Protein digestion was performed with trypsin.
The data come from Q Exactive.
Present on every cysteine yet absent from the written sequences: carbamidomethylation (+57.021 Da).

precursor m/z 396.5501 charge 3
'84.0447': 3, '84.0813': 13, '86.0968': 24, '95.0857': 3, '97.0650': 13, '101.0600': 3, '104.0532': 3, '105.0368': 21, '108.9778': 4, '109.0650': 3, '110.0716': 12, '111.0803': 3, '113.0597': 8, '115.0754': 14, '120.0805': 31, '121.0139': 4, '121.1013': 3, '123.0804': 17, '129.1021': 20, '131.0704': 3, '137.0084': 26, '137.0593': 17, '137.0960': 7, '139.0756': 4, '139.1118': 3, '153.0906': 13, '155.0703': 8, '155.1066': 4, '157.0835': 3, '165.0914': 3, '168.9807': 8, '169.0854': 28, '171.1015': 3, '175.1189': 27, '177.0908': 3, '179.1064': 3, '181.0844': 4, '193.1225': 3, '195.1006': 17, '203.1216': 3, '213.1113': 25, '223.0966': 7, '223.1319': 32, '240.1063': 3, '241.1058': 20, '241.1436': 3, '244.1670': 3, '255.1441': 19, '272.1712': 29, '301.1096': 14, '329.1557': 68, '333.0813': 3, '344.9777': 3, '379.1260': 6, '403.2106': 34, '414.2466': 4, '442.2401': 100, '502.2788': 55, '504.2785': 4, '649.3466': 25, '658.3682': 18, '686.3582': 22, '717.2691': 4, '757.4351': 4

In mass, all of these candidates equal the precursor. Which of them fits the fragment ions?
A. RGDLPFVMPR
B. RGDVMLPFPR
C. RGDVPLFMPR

Answer: A (RGDLPFVMPR). b and y ions matched: 8 for A, 3 for B and 4 for C.

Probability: 0.99
Peak assignments:
mz,ion
442.2401,b(4)
329.1557,b(3)
502.2788,y(4)
403.2106,y(3)
120.0805,imm. F
272.1712,y(2)
175.1189,y(1)
213.1113,b(4)-NH3²⁺
649.3466,y(5)
86.0968,imm. L/I
686.3582,b(6)
255.1441,y(2)-NH3
658.3682,a(6)
414.2466,a(4)
104.0532,imm. M